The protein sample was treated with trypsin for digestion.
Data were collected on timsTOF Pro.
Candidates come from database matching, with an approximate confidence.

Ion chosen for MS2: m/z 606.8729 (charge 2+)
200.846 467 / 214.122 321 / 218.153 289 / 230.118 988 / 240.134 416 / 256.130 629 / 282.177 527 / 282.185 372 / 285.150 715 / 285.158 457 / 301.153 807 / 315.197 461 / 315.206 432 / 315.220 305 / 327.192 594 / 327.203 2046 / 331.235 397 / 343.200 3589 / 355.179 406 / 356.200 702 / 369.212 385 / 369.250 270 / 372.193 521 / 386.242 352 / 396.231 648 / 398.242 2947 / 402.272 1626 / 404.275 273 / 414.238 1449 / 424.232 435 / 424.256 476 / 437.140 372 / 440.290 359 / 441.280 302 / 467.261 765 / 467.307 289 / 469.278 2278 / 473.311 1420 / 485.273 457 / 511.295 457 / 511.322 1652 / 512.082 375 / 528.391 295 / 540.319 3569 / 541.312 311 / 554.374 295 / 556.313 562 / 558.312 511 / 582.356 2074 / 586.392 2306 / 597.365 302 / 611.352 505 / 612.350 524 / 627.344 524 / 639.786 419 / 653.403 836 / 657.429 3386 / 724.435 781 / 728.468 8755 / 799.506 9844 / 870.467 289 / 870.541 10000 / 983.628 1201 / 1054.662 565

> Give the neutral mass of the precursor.
The value is 1211.731 Da, the product of (m/z − 1.00728) and 2.

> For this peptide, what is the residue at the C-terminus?
Residue: lysine (K).

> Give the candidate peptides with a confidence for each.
{"SAALAAAAIAAIAK": "99%"}

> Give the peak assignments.
  218.15 y2
  285.16 int(AAAA)
  315.21 a4
  327.20 int(AALA)
  331.24 y3
  343.20 b4
  369.25 int(IAAI)
  386.24 a5
  396.23 b5-18
  402.27 y4
  414.24 b5
  467.26 b6-18
  473.31 y5
  485.27 b6
  556.31 b7
  586.39 y6
  627.34 b8
  657.43 y7
  728.47 y8
  799.51 y9
  870.54 y10
  983.63 y11
  1054.66 y12

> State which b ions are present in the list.
b4, b5, b6, b7 and b8.

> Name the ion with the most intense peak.
That's y10 at m/z 870.541, in other words the last 10 residues (AAAAIAAIAK), charge 1+.

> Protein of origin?
Phosphotransferase (PBANKA_1122900, A0A509AM85), residues 407 to 420.

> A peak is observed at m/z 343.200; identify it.
At m/z 343.200: b4, corresponding to the first 4 residues (SAAL), charge 1+.